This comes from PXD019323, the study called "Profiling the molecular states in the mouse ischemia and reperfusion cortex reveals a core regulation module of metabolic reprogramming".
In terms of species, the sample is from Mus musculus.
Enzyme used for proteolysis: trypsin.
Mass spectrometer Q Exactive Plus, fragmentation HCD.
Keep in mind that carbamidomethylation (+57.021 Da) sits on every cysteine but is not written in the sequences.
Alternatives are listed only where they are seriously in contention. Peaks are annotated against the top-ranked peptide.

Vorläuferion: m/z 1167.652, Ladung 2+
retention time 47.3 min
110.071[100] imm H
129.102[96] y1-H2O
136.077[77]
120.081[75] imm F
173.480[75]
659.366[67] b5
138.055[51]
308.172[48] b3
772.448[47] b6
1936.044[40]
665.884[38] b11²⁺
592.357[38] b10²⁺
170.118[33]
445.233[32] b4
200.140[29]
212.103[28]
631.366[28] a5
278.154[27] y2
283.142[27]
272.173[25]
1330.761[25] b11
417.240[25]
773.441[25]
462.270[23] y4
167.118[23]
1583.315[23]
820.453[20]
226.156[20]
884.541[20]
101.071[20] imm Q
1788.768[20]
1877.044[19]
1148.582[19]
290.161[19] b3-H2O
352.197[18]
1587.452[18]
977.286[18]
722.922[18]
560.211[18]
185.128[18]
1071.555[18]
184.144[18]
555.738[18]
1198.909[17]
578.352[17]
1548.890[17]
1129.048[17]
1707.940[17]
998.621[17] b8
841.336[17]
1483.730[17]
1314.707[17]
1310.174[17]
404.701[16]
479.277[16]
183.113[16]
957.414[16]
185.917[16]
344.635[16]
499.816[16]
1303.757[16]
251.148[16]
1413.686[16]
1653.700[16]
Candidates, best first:
  GLHHK[hydroxyisobutyryl]ILLANFLAQTEALMK (tentative)